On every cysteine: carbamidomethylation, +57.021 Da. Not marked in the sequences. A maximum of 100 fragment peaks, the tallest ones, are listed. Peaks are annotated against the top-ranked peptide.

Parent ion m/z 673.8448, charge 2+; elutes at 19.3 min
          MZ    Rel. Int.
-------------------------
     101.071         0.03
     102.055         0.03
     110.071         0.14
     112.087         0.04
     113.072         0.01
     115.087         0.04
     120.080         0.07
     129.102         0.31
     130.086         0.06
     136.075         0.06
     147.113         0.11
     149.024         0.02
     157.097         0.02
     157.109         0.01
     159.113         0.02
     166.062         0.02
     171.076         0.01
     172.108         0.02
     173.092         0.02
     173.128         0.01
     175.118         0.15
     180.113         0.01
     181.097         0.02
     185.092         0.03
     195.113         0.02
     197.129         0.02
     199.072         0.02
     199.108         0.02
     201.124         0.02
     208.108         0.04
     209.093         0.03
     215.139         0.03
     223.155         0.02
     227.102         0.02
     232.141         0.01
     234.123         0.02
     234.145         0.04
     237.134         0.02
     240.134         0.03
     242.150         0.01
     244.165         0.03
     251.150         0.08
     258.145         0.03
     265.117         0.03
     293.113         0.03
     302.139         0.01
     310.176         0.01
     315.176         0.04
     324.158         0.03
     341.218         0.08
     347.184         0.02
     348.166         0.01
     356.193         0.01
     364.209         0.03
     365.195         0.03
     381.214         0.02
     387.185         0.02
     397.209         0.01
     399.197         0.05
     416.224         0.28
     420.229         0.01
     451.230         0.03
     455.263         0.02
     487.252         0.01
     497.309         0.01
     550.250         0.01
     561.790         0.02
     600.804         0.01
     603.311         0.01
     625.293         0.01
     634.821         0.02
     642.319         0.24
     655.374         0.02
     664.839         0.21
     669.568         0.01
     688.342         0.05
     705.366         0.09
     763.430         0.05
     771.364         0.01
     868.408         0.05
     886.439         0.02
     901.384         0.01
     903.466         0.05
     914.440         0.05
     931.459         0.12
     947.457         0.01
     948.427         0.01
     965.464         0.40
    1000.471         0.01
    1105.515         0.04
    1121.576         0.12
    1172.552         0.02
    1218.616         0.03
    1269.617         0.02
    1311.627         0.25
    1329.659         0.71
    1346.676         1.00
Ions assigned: 175.118: y1 +R; 232.141: y2 +G; 416.224: y4 +PS; 642.319: y6 +PE; 771.364: y7 +E; 868.408: y8 +P; 965.464: y9 +P; 1121.576: y10 +R; 1218.616: y11 +P; 705.366: b6; 931.459: b8 +PE; 157.109: y1-H2O; 399.197: y4-NH3; 625.293: y6-NH3; 947.457: y9-H2O; 600.804: y11-H2O++; 208.108: b2-H2O; 209.093: b2-NH3; 364.209: b3-H2O; 365.195: b3-NH3; 688.342: b6-NH3; 914.440: b8-NH3; 101.071: a1; 903.466: a8; 664.839: precursor-H2O++; 1346.676: precursor; 550.250: int(PPEPE); 102.055: immonium E; 112.087: immonium R-NH3
Possible peptides:
1. QPRPPEPEPSGR	high, 99%
Modified residues: none
Calculated mass: 1345.6739 Da
Mass error: +0.9 ppm
Matched intensity: 51%
Bond coverage: 9 of 11
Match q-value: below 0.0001
Protein: Ceramidase (A0A3Q0KUG7)
Residues: 390-401
Stretches of unproven order: P7-E8, P9-S10

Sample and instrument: Derived from Schistosoma mansoni. Sample details: material: male posterior third (back end); time: adult, 45 days after mouse infection; sex: male. The sample was digested using trypsin.